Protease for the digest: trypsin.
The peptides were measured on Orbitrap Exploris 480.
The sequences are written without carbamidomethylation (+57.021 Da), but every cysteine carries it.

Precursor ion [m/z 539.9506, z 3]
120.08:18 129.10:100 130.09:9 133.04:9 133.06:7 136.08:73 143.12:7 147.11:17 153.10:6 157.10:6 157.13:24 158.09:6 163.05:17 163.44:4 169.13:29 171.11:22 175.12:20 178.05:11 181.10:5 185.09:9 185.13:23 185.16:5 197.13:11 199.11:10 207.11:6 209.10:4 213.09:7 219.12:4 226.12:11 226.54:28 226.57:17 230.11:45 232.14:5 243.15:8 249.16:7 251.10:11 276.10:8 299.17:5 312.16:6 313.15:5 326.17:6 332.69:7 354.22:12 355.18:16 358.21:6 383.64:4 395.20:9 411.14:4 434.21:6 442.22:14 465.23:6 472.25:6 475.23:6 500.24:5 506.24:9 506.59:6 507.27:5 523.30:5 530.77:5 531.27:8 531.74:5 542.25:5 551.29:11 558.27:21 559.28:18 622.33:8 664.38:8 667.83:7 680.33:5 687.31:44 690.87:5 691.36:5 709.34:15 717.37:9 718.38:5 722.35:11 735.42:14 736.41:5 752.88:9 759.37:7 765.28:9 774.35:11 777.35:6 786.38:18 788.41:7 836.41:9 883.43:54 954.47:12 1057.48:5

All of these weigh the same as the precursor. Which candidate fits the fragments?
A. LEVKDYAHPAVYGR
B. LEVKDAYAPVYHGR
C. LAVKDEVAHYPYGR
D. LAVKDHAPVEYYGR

Choose D, LAVKDHAPVEYYGR.

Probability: 0.99
Peak labels: Imm-Y (136.08), a2 (157.13), y1-NH3 (158.09), y1 (175.12), b2 (185.13), y2 (232.14), int PVE (326.17), b6^2 (332.69), y3 (395.20), y7^2 (442.22), y4 (558.27), b6 (664.38), y11^2 (667.83), y5 (687.31), y12^2 (717.37), b7 (735.42), y13^2 (752.88), y6 (786.38), y7 (883.43), y8 (954.47)